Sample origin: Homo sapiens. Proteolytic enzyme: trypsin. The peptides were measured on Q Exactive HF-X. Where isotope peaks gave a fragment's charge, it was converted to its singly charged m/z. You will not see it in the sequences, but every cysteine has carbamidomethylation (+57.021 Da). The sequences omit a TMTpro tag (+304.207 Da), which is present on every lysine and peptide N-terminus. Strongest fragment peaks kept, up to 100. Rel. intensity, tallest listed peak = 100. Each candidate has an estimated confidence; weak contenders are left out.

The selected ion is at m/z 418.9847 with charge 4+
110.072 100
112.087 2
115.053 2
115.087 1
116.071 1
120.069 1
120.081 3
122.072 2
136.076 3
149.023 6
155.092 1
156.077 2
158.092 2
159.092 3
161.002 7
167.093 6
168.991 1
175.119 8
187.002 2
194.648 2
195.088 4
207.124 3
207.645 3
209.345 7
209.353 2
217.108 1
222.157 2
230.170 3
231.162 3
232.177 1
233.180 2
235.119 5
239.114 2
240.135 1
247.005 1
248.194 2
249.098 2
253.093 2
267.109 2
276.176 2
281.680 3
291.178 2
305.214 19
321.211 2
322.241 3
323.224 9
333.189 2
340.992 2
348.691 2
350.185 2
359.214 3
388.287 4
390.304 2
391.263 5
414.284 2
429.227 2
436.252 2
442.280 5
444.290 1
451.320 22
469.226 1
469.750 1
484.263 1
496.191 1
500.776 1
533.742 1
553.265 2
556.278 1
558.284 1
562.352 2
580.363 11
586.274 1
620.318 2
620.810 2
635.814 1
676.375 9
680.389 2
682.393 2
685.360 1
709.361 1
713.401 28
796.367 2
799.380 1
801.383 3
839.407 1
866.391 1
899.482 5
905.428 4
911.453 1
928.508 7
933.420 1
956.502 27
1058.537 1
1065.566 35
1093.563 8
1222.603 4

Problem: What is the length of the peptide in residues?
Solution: Residue count: 8.

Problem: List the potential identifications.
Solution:
  RHDWGHEK (0.99)

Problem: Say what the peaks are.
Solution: 110.072 (immonium H), 1065.566 (a6), 713.401 (b3), 956.502 (b5), 451.320 (y1), 305.214 (cleaved tag), 580.363 (y2), 1093.563 (b6), 928.508 (a5), 167.093 (internal GH-CO), 899.482 (b4), 1222.603 (b7), 195.088 (internal GH), 359.214 (y3 2+), 159.092 (immonium W), 281.680 (y2-H2O 2+), 231.162 (b1 2+), 239.114 (internal HE-CO), 562.352 (y2-H2O), 253.093 (internal HD), 267.109 (internal HE), 291.178 (b2-NH3 2+), 348.691 (b3-NH3 2+), 249.098 (internal HE-H2O), 112.087 (immonium R-NH3), 469.750 (b5-H2O 2+), 496.191 (internal HDWG)

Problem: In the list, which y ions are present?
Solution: y1, y2 and y3.

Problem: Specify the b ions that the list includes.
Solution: b1, b3, b4, b5, b6 and b7.